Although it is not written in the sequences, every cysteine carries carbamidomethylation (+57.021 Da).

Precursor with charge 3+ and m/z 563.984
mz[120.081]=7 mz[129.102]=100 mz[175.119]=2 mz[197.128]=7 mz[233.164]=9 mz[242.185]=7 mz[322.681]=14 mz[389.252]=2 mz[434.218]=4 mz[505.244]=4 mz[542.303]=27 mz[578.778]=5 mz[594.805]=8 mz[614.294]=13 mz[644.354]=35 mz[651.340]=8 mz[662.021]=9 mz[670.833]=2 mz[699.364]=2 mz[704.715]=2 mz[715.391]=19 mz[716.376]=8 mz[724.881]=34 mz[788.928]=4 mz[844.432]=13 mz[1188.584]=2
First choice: IKFITDKEAPLMQR [firm]
Mods: none | Molecular formula: C76H128N20O21S | Monoisotopic mass: 1688.9284 Da | Matched intensity: 45% | Protein match: Iron(III) iron ABC transporter, periplasmic iron-binding protein (fbpA, Q88CI5) | Location: 52-65 | Taxon: Pseudomonas putida | Precursor neutral mass: 1688.930 Da | Order not fixed by the main ion series: T5-K7, P10-L11, M12-Q13
Peak identities:
  120.081 imm F
  175.119 y1
  242.185 b2
  322.681 y5(2+)
  389.252 b3
  434.218 y3
  594.805 y10(2+)
  644.354 y5
  651.340 y11(2+)
  715.391 y6
  724.881 y12(2+)
  788.928 y13(2+)
  844.432 y7

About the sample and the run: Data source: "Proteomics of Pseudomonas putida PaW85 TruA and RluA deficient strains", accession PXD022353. Sample from Pseudomonas putida KT2440. Sample details: strain: PaW85 (KT2440 isogenic); material: whole cells; genotype: truA deletion; medium: M9 glucose + casamino acids; time: mid-log phase. The digesting enzyme was trypsin. The measurements were made on LTQ Orbitrap XL.